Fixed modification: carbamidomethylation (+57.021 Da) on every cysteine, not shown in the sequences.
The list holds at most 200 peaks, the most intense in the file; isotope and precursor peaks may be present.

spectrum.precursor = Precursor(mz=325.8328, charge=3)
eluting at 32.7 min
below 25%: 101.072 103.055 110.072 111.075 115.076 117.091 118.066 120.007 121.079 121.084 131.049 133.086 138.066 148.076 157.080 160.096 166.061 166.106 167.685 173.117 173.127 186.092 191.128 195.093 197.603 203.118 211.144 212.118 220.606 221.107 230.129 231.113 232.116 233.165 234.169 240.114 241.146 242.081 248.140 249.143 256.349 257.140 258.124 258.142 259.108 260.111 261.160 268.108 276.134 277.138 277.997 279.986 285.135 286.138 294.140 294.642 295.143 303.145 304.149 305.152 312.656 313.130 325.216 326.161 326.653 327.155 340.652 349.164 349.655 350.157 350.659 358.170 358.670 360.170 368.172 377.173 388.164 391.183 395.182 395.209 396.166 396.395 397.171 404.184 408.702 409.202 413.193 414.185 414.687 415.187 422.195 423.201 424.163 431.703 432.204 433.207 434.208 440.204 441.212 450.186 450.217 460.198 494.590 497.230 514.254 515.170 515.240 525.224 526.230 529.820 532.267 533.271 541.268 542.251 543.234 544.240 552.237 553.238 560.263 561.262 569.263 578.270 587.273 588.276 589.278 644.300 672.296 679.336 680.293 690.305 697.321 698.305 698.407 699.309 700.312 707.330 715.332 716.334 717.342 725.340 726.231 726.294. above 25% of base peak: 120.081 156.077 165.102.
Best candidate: LFQFHFH
Estimated probability: 99%
PTMs: none
Formula: C50H62N12O9
Calculated monoisotopic mass: 974.4763 Da
Precursor mass error: +0.3 ppm
Explained intensity: 74%
Backbone bonds with an ion: 6 of 6
From protein: Carbonic anhydrase 1 (CA1, P00915)
Protein's organism: Homo sapiens
Observed mass: 974.477 Da
Order not shown by the fragments: none
Identified fragments:
ion	m/z
imm Q	101.07
imm H	110.07
imm H isotope	111.08
imm F	120.08
imm F isotope	121.08
y(1)-18	138.07
y(1)	156.08
y(1) isotope	157.08
y(3)^2	220.61
y(3)^2 isotope	221.11
a(2)	233.17
a(2) isotope	234.17
internal FQ-28	248.14
internal FQ-28 isotope	249.14
b(2)	261.16
internal FQ	276.13
internal FQ isotope	277.14
y(2)-18	285.14
y(2)-18 isotope	286.14
y(4)^2	294.14
y(4)^2 isotope	294.64
y(4)^2 2nd isotope	295.14
y(2)	303.15
y(2) isotope	304.15
y(2) 2nd isotope	305.15
y(5)-17^2	349.66
y(5)-17^2 isotope	350.16
y(5)-17^2 2nd isotope	350.66
y(5)^2	358.17
y(5)^2 isotope	358.67
internal QFH	413.19
y(3)-18	422.20
internal FQF	423.20
y(6)^2	431.70
internal FHF	432.20
internal FHF isotope	433.21
internal FHF 2nd isotope	434.21
y(3)	440.20
internal FQFH	560.26
internal FQFH isotope	561.26
y(4)-18	569.26
y(4)	587.27
y(4) isotope	588.28
y(4) 2nd isotope	589.28
y(5)-17	698.31
y(5)-17 isotope	699.31
y(5)-17 2nd isotope	700.31
y(5)	715.33
y(5) isotope	716.33
y(5) 2nd isotope	717.34

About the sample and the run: Sample from Homo sapiens. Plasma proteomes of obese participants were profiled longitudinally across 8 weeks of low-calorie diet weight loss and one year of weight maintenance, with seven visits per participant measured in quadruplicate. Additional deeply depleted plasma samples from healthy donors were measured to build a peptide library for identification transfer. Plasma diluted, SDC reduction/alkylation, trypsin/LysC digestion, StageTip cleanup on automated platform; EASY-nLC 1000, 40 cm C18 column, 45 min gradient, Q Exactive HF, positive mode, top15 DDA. Conditions of this sample: material: blood plasma. For these spectra the fragmentation method was HCD.